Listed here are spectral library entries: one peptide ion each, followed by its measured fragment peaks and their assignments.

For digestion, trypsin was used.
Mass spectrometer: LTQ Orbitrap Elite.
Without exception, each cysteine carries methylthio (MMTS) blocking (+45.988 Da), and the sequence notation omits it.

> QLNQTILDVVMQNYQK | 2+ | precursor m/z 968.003
101.068	30	?
147.109	44	?
159.088	43	?
197.127	67	?
214.150	168	?
229.114	39	?
275.168	57	y2
282.120	43	?
305.182	41	?
326.143	49	internal NQT-H2O
339.165	105	b3-NH3
344.157	49	internal NQT
356.192	195	b3
373.213	48	?
381.189	63	?
467.224	87	b4-NH3
484.249	93	b4
533.233	91	?
550.261	313	?
552.274	165	y4
585.297	103	b5
663.345	199	?
680.340	245	y5
811.374	407	y6
851.294	89	?
869.306	311	?
910.445	420	y7
922.367	102	?
926.479	59	b8
940.383	369	?
950.367	335	?
958.998	726	p-H2O++
1009.515	265	y8
1124.537	596	y9
1237.626	999	y10
1350.708	443	y11
1451.757	399	y12
1693.853	184	y14
Estimated confidence: firm, 99%

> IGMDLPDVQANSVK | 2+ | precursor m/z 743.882
104.052	36	M immonium
120.080	15	?
147.112	18	y1
159.095	19	?
171.112	31	b2
199.180	14	?
227.175	13	?
229.117	12	internal DL
247.074	28	internal MD
286.139	11	?
302.151	18	b3
304.094	115	internal GMD
312.167	11	?
333.214	14	y3
360.159	17	internal MDL
371.191	25	?
389.184	65	a4
399.210	88	?
417.179	270	b4
447.254	29	y4
454.268	17	?
479.252	72	y9++
485.241	25	?
502.269	123	a5
518.294	33	y5
530.265	56	b5
646.352	49	y6
712.330	14	?
794.380	17	?
860.448	47	y8
940.476	41	y9-NH3
957.500	999	y9
981.480	14	?
1070.586	93	y10
1185.610	111	y11
1373.676	71	y13
Estimated confidence: firm, 99%